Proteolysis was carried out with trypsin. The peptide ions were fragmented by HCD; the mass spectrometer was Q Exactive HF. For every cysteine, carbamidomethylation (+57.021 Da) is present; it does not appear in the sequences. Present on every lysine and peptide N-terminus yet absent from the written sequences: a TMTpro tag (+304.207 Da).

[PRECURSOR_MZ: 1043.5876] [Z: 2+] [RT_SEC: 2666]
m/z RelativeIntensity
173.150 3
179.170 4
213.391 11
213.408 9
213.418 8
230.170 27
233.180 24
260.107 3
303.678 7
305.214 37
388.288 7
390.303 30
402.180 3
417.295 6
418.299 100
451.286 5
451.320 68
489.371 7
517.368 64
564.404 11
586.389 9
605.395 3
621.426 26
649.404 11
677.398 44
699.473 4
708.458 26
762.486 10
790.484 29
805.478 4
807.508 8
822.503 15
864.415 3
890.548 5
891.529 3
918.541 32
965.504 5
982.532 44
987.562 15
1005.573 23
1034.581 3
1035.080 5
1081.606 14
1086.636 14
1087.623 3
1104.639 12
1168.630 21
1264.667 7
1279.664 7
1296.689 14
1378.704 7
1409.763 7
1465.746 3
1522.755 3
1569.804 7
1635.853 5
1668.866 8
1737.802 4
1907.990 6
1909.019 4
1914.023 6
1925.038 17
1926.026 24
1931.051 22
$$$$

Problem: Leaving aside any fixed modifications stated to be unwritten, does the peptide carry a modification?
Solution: None to report.

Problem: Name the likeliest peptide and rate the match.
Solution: LVCLQSVCNSGLK
ID confidence: secure

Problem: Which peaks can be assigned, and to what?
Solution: 418.30 b1 | 451.32 y1 | 517.37 b2 | 677.40 b3 | 982.53 y6 | 305.21 whole tag | 918.54 b5 | 390.30 a1 | 790.48 b4 | 708.46 y4 | 621.43 y3 | 1005.57 b6 | 1168.63 y8 | 822.50 y5 | 987.56 b6-H2O | 1296.69 y9 | 1081.61 y7 | 1086.64 b7-H2O | 1104.64 b7 | 564.40 y2 | 649.40 a3 | 762.49 a4 | 1668.87 y12 | 1569.80 y11 | 1409.76 y10 | 1378.70 b9 | 1279.66 y9-NH3 | 1264.67 b8 | 489.37 a2 | 965.50 y6-NH3 | 890.55 a5 | 1035.08 parent-NH3++ | 1635.85 b12 | 805.48 y5-NH3 | 1087.62 b7-NH3 | 402.18 CLQ internal | 1465.75 b10 | 1034.58 parent-H2O++ | 260.11 VC internal | 1522.76 b11